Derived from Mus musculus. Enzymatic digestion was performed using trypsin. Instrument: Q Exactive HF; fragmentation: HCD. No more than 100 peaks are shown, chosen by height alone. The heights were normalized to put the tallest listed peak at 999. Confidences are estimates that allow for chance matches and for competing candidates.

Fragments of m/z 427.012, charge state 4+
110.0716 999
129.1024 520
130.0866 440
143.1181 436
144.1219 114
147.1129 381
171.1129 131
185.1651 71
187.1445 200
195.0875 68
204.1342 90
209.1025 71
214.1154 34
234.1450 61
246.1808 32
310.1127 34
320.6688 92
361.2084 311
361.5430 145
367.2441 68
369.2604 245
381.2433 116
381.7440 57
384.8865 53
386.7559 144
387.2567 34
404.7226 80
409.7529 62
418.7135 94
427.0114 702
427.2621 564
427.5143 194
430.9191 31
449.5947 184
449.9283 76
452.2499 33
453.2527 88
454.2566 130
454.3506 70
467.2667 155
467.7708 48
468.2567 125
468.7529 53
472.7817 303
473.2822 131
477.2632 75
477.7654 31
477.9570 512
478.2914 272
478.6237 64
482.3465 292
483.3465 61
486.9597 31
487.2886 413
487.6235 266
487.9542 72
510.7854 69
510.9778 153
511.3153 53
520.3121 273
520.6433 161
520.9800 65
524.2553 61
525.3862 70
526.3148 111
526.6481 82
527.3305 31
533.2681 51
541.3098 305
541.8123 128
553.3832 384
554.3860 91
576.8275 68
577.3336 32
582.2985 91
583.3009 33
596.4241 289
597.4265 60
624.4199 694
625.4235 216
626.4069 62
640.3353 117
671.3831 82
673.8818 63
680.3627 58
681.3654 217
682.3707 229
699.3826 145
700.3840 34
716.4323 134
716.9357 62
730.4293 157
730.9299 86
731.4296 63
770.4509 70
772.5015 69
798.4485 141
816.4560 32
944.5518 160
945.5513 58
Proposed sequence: RVLIAAHGN[Deamidated]SLRGIVK (confidence 99%)
Theoretical neutral mass: 1704.0159 Da
Intensity explained: 74%
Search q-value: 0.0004
Annotation: H immonium 110.07 | y1-H2O+ 129.10 | y1-NH3+ 130.09 | int. GI-CO 143.12 | int. GI-CO iso1 144.12 | y1+ 147.11 | int. GI 171.11 | int. HG 195.09 | int. AH 209.10 | y2+ 246.18 | int. HGN[Deamidated] 310.11 | y10+++ 361.21 | y10+++ iso1 361.54 | b3+ 369.26 | b7++ 381.24 | b7++ iso1 381.74 | y11+++ 384.89 | y7++ 386.76 | y7++ iso1 387.26 | b8++ 409.75 | p++++ 427.01 | p++++ iso1 427.26 | p++++ iso2 427.51 | b13+++ 449.59 | b13+++ iso1 449.93 | a4+ 454.35 | b9++ 467.27 | b9++ iso1 467.77 | y9++ 472.78 | y9++ iso1 473.28 | b4+ 482.35 | b4+ iso1 483.35 | b14+++ 487.29 | b14+++ iso1 487.62 | b14+++ iso2 487.95 | b10++ 510.79 | b15+++ 520.31 | b15+++ iso1 520.64 | b15+++ iso2 520.98 | a5+ 525.39 | y10++ 541.31 | y10++ iso1 541.81 | b5+ 553.38 | b5+ iso1 554.39 | y11++ 576.83 | y11++ iso1 577.33 | a6+ 596.42 | a6+ iso1 597.43 | b6+ 624.42 | b6+ iso1 625.42 | b13++ 673.88 | y14-H2O++ 716.43 | y14-H2O++ iso1 716.94 | b14++ 730.43 | b14++ iso1 730.93 | b14++ iso2 731.43 | y7+ 772.50 | y9+ 944.55 | y9+ iso1 945.55